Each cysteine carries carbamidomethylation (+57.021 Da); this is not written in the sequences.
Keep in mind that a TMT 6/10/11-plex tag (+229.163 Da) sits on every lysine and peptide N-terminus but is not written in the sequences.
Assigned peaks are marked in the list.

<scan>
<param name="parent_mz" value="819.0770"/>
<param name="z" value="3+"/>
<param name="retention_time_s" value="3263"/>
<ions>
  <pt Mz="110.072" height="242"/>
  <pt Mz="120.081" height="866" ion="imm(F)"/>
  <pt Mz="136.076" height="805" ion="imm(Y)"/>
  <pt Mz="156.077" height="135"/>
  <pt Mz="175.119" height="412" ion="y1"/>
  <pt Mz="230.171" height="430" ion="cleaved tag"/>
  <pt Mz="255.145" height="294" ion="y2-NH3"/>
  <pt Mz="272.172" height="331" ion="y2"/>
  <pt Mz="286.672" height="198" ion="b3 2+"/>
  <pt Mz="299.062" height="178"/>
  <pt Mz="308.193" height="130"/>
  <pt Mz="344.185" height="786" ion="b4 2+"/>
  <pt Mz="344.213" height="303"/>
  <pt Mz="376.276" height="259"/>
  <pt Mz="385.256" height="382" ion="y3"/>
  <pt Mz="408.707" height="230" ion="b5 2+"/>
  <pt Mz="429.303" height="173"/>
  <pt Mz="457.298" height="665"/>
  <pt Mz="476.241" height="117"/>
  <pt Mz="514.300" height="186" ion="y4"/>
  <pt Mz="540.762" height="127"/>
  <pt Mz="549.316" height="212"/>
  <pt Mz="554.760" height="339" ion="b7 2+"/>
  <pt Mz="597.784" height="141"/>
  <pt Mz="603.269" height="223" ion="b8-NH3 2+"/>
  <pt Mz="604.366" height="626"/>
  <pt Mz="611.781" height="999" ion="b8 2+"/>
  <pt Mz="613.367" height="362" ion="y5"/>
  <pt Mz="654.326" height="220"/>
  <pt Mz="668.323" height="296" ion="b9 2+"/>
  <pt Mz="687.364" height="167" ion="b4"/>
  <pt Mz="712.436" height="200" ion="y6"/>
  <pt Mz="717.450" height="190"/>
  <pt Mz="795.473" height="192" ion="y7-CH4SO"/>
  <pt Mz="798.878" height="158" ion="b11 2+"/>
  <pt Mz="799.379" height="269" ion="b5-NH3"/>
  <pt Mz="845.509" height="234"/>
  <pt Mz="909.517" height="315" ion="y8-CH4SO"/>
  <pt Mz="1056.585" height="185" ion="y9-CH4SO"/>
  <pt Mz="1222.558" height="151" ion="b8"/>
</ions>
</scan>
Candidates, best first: {"ARN[Deamidated]DEYENLFNM[Oxidation]VVEIPR": "high"}
Calculated mass: 2454.2052 Da
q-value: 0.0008
From protein: Inorganic pyrophosphatase 2, mitochondrial (Ppa2, Q91VM9)
Residues: 78-95
Species: Mus musculus
Order not fixed by the main ion series: A1-N3, Y6-E7, F10-N11

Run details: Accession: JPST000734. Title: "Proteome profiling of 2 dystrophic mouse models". Taxonomy: Mus musculus. Conditions of this sample: strain: C57BL/6 background; material: tibialis anterior muscle; health: mixed: healthy and Duchenne muscular dystrophy models; multiplexed genotypes: wild type, mdx, mdx52 (3 mice each); fraction: IEF fraction 26. Proteolysis was carried out with trypsin. Note that the data were acquired on Q Exactive with HCD fragmentation.